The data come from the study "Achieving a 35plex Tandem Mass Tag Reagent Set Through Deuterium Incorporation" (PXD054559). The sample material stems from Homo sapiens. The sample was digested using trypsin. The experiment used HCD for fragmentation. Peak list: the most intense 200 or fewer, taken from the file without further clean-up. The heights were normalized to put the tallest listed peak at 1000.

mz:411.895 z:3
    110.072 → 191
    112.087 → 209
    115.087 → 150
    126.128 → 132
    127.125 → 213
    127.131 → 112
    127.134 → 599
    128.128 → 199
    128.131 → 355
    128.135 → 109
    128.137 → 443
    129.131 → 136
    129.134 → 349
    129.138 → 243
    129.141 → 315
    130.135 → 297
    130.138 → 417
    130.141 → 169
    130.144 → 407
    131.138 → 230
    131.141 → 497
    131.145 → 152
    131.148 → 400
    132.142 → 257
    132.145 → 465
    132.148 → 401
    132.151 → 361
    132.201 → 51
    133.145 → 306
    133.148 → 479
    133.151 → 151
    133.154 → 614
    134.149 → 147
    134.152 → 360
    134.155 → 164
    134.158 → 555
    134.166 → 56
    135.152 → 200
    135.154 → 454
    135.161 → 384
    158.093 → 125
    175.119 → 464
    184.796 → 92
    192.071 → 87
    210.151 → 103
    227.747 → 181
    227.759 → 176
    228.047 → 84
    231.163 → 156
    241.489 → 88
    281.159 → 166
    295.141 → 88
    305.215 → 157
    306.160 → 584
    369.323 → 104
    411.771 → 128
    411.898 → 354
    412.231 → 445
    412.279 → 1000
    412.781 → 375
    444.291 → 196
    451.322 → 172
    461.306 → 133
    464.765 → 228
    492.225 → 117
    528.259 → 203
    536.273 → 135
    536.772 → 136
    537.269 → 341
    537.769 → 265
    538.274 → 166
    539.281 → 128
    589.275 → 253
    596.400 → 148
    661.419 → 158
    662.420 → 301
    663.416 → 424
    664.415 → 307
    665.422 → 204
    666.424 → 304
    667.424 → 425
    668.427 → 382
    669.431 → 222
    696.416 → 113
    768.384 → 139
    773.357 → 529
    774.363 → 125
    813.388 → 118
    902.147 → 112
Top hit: (+304.21)-RPSPGEMR - 98%
Chemical formula: C45[13C]7H89N15[15N]2O15S | Bonds covered: 5 of 7 | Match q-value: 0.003 | Stretches of unproven order: P2-S3, G5-E6
Peaks accounted for: 112.09 is imm R-NH3; 126.13 is reporter; 127.13 is reporter; 127.13 is reporter; 127.13 is reporter; 128.13 is reporter; 128.13 is reporter; 128.14 is reporter; 128.14 is reporter; 129.13 is reporter; 129.13 is reporter; 129.14 is reporter; 129.14 is reporter; 130.14 is reporter; 130.14 is reporter; 130.14 is reporter; 130.14 is reporter; 131.14 is reporter; 131.14 is reporter; 131.15 is reporter; 131.15 is reporter; 132.14 is reporter; 132.15 is reporter; 132.15 is reporter; 132.15 is reporter; 133.15 is reporter; 133.15 is reporter; 133.15 is reporter; 133.15 is reporter; 134.15 is reporter; 134.15 is reporter; 134.16 is reporter; 134.16 is reporter; 135.15 is reporter; 135.15 is reporter; 135.16 is reporter; 158.09 is y1-NH3+; 175.12 is y1+; 231.16 is b1++; 295.14 is y5++; 305.22 is tag ion; 306.16 is y2+; 464.77 is b6++; 492.23 is y4+; 589.28 is y5+; 773.36 is y7+; 774.36 is y7+ M+1